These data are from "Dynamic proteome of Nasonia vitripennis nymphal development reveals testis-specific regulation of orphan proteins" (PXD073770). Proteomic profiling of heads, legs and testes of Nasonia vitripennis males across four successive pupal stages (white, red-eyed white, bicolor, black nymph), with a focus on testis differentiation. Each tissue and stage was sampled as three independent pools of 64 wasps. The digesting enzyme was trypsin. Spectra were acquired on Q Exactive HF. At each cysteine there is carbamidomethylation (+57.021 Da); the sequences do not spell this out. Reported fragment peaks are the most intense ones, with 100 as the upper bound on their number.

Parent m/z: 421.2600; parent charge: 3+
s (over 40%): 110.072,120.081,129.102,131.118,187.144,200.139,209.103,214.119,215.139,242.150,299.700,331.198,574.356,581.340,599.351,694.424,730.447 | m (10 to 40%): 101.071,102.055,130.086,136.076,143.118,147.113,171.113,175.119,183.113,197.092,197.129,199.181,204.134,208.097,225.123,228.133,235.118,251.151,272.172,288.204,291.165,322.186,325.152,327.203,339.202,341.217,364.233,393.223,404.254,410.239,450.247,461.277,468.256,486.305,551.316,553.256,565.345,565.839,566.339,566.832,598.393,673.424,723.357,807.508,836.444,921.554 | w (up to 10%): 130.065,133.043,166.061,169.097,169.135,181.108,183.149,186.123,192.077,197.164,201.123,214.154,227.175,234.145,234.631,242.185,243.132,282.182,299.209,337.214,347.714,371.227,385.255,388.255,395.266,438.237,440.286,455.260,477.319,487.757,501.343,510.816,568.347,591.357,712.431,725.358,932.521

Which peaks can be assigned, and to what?
y1 at 147.113 | y2 at 234.145 | y3 at 331.198 | y4 at 468.256 | y4++ at 234.631 | y5 at 581.340 | y6 at 694.424 | y6++ at 347.714 | y7 at 807.508 | y7++ at 404.254 | y8 at 921.554 | y8++ at 461.277 | y9++ at 510.816 | b2 at 242.150 | b3 at 341.217 | b4 at 455.260 | b5 at 568.347 | y1-H2O at 129.102 | y1-NH3 at 130.086 | y4-H2O at 450.247 | y6-NH3++ at 339.202 | y10-H2O++ at 565.839 | b2-NH3 at 225.123 | b4-NH3 at 438.237 | b5-NH3 at 551.316 | a2 at 214.154 | internal VNI at 327.203 | internal LLH at 364.233 | internal VNIL at 440.286 | internal ILLH at 477.319 | Q immonium at 101.071 | H immonium at 110.072

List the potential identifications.
LQVNILLHPSK (confidence 99%)

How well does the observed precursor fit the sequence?
m/z calculated: 421.2591. Resulting error: +2.2 ppm.

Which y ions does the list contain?
y1, y2, y3, y4, y5, y6, y7, y8 and y9.